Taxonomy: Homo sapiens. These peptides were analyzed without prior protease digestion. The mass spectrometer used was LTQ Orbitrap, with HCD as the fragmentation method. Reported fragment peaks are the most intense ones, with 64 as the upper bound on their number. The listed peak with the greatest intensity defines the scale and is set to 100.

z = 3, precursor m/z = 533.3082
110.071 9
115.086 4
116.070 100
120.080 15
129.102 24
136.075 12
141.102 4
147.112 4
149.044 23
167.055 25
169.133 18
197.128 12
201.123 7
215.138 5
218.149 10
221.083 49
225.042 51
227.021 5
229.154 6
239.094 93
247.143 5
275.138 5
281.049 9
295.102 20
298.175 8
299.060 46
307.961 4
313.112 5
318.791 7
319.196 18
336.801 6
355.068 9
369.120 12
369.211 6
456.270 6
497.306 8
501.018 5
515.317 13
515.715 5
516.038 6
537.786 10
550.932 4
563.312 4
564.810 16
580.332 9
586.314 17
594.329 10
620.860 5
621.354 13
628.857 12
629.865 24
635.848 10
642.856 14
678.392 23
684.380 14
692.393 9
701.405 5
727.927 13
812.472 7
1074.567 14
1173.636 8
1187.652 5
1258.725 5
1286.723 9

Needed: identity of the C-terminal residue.
The residue is proline (P).

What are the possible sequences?
IWRVEKFDLVPVP, 0.99

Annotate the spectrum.
y1 = 116.070; F immonium = 120.080; y2-18 = 197.128; y2 = 215.138; b3 = 456.270; b8^2+ = 537.786; y10-17^2+ = 563.312; b9^2+ = 594.329; y6-18 = 621.354; b5 = 684.380; b11^2+ = 692.393; b6 = 812.472; b8 = 1074.567; b9 = 1187.652; a10 = 1258.725; b10 = 1286.723